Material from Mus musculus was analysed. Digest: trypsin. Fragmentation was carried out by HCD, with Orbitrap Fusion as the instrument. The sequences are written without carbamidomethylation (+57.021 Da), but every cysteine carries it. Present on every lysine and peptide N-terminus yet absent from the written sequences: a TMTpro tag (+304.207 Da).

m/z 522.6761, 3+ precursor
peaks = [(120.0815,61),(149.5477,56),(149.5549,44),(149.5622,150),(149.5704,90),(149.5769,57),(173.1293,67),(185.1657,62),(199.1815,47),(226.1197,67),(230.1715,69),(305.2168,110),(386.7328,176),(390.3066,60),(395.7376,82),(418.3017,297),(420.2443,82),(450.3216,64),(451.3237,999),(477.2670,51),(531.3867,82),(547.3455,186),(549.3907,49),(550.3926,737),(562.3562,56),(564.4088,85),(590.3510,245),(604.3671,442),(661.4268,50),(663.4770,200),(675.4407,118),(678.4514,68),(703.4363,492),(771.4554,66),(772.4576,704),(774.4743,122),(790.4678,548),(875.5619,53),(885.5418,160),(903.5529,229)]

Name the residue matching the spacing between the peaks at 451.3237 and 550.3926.
The separation is 99.0689, consistent with valine (V) at residue mass 99.0684.

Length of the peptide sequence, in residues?
9 amino acid residues.

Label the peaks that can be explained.
451.3237 y1 +K; 550.3926 y2 +V; 663.4770 y3 +L; 418.3017 b1 +I; 547.3455 b2 +E; 604.3671 b3 +G; 703.4363 b4 +V; 790.4678 b5 +S; 903.5529 b6 +L; 772.4576 b5-H2O; 885.5418 b6-H2O; 390.3066 a1; 675.4407 a4; 875.5619 a6; 305.2168 tag ion

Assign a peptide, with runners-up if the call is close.
IEGVSLLVK
Probability correct: 0.99
Next best: none close